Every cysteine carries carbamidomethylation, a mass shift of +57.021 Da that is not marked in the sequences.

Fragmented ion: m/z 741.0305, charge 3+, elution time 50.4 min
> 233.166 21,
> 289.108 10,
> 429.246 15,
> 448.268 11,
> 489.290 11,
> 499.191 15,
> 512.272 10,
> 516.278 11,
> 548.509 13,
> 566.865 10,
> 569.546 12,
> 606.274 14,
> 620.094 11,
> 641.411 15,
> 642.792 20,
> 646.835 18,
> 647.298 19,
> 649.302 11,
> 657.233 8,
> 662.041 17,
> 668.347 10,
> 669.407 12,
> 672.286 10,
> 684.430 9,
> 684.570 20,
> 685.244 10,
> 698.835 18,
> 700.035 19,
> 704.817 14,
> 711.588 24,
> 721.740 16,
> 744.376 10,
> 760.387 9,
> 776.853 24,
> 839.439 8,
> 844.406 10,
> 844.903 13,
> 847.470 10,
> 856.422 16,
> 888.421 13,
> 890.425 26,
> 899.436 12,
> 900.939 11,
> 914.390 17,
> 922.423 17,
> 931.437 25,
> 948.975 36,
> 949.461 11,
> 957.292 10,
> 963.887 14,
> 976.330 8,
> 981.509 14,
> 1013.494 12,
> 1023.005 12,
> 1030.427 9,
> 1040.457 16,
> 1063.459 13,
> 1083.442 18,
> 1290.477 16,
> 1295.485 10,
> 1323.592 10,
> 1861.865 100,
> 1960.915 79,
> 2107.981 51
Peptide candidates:
1. LFVSSVQHM[Oxidation]SSIEINEEGAK, fairly high, 90%
Modified residues: oxidation on M9 | Molecular formula: C95H153N25O34S | Calculated monoisotopic mass: 2220.0732 Da | Share of listed intensity explained: 38% | Bond coverage: 8 of 19 | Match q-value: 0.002 | Observed mass: 2220.070 Da | Order not fixed by the main ion series: V6-H8, M9-E13, E16-K20
Peak labels:
| m/z | ion |
|---|---|
| 233.166 | a2+ |
| 429.246 | b4-H2O+ |
| 516.278 | b5-H2O+ |
| 647.298 | y6+ |
| 760.387 | y7+ |
| 844.406 | y15++ |
| 844.903 | b15++ |
| 899.436 | y17-CH4SO++ |
| 900.939 | b16-NH3++ |
| 922.423 | y17-H2O++ |
| 931.437 | y17++ |
| 981.509 | b9-CH4SO+ |
| 1323.592 | y12+ |
| 1861.865 | y17+ |
| 1960.915 | y18+ |
| 2107.981 | y19+ |

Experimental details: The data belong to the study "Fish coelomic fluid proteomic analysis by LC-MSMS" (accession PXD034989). The digesting enzyme was trypsin. Instrument for these spectra: timsTOF Pro.